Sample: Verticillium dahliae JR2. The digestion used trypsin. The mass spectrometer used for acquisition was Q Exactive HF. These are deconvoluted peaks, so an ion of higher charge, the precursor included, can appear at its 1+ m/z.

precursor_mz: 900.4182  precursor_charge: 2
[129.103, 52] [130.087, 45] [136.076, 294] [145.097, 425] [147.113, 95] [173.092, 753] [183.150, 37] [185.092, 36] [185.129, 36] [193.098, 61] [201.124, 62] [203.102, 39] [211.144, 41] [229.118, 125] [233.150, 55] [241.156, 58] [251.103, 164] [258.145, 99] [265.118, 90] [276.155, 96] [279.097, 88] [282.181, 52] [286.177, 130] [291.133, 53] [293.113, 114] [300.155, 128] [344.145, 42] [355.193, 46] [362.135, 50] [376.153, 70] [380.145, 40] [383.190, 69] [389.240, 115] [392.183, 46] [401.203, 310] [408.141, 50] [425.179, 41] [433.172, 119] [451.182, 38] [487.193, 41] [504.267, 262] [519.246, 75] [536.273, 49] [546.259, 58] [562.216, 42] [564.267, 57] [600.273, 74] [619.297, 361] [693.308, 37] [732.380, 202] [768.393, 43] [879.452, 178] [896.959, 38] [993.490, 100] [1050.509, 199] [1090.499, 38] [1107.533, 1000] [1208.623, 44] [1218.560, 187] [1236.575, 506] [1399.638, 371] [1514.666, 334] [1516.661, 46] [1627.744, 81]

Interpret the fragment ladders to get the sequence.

Converting the precursor at m/z 900.4182 (2+) to neutral mass gives 1798.822 Da.

Take water plus a proton (19.018) as the start and read the y series from the C-terminus:
y1 147.113: +128.095 = K
y2 276.155: +129.042 = E
y3 389.240: +113.085 = L/I
y4 504.267: +115.027 = D
y5 619.297: +115.030 = D
y6 732.380: +113.083 = L/I
y7 879.452: +147.072 = F
y8 993.490: +114.038 = N
y9 1050.509: +57.019 = G
y10 1107.533: +57.024 = G
y11 1236.575: +129.042 = E
y12 1399.638: +163.063 = Y
y13 1514.666: +115.028 = D
y14 1627.744: +113.078 = L/I
Taking the last y ion from MH+ leaves 172.09 = a gap consistent with A + T

b-ion series, N-terminus onward, starting at 1.007 (a proton):
b2 173.092: +172.085 = a gap consistent with A + T
b3 286.177: +113.085 = L/I
b4 401.203: +115.026 = D
b5 564.267: +163.064 = Y
b6 693.308: +129.041 = E

Reading, N- to C-terminus: [172.085]LDYEGGNFLDDLEK (unresolved stretches are given as masses). Leu and Ile weigh the same, so both are written L.

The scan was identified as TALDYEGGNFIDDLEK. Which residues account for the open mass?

TA weighs 172.085, for the gap of 172.085.
Peptide mass: 1798.826 Da (calculated).

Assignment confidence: 0.99
Peak assignments:
y10: 1107.533
b2: 173.092
y11: 1236.575
a2: 145.097
y12: 1399.638
y5: 619.297
y13: 1514.666
b4: 401.203
immonium Y: 136.076
y4: 504.267
y6: 732.380
y9: 1050.509
y11-H2O: 1218.560
y7: 879.452
int(DY-CO): 251.103
b3: 286.177
int(ALD): 300.155
int(LD): 229.118
y3: 389.240
int(YE): 293.113
y8: 993.490
y2-H2O: 258.145
y2: 276.155
y1: 147.113
int(YE-CO): 265.118
int(DY): 279.097
y14: 1627.744
b4-H2O: 383.190
int(LD-CO): 201.124
b5-H2O: 546.259
b5: 564.267
y1-H2O: 129.103
int(DYE): 408.141
a5: 536.273
int(LDY): 392.183
y1-NH3: 130.087
int(IDD): 344.145
y10-NH3: 1090.499
b6: 693.308
int(AL): 185.129